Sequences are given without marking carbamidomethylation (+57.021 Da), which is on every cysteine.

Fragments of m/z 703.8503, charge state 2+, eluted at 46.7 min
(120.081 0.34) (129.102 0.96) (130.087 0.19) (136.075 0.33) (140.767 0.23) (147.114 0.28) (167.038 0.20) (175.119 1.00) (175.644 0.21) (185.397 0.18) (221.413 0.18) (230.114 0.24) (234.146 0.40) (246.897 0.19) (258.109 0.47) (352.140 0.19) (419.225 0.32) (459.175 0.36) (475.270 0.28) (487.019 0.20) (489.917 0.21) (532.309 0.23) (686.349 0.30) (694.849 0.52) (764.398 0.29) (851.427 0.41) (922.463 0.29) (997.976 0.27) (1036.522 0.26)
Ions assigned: 147.114 y1; 234.146 y2; 419.225 y4; 532.309 y5; 851.427 y8; 922.463 y9; 1036.522 y10; 258.109 b2; 129.102 y1-H2O; 130.087 y1-NH3; 230.114 a2; 694.849 prec-H2O 2+
Ranked matches:
1. QELNAATM[Oxidation]LGQSK	high
Chemical formula: C57H99N17O22S | Error: -0.8 ppm | Intensity explained: 48% | Bond coverage: 8 of 12 | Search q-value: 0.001 | Order taken from the database: Q1-E2, A6-M8, G10-Q11

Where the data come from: The enzyme used for digestion was trypsin. Spectra were acquired on Q Exactive HF.